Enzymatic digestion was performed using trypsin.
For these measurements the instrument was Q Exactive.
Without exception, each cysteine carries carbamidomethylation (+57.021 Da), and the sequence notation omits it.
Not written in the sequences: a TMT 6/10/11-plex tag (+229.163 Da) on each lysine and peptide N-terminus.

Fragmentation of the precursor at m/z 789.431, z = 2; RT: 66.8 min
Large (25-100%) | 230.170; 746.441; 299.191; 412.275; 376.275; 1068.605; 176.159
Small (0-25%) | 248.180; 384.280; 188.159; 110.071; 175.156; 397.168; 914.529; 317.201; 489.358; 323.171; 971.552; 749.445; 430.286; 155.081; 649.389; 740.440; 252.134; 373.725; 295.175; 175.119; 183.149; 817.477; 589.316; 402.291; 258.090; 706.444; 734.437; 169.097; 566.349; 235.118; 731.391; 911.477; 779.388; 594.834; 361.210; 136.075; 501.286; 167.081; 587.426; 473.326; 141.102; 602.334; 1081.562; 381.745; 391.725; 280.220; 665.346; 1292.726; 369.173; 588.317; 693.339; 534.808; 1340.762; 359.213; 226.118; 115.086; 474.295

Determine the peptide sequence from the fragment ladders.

The precursor's neutral mass is 1576.847 Da, given m/z 789.431 and charge 2+.

Reading the y ions from the C-terminus, with water plus a proton (19.018) as the start:
y1 376.275: +357.257 = K(+229.16)
y2 489.358: +113.083 = L/I
y3 649.389: +160.031 = C(+57.02)
y4 746.441: +97.052 = P
y5 817.477: +71.036 = A
y6 914.529: +97.052 = P
y7 971.552: +57.023 = G
y8 1068.605: +97.053 = P
From the last y ion to the whole peptide (MH+): 509.25 = residues not identified by this step

Putting the steps together: (509.25 Da)PGPAPCLK. This is not a full sequence. Read L as L or I.

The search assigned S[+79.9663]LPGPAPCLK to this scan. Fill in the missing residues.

509.25 Da is [+229.1629]-S[+79.9663]L, whose residues add up to 509.245.
The whole peptide comes to 1576.845 Da, against 1576.847 measured.

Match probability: 99%
Annotation: int GPA at 226.118; whole tag at 230.170; int PGP at 252.134; int PGPA at 323.171; a1 at 369.173; y1 at 376.275; b1 at 397.168; b2-H3PO4 at 412.275; y2 at 489.358; y8++ at 534.808; b4-H3PO4 at 566.349; y3 at 649.389; b6-H3PO4 at 734.437; prec-H3PO4++ at 740.440; y4 at 746.441; y5 at 817.477; y6 at 914.529; y7 at 971.552; y8 at 1068.605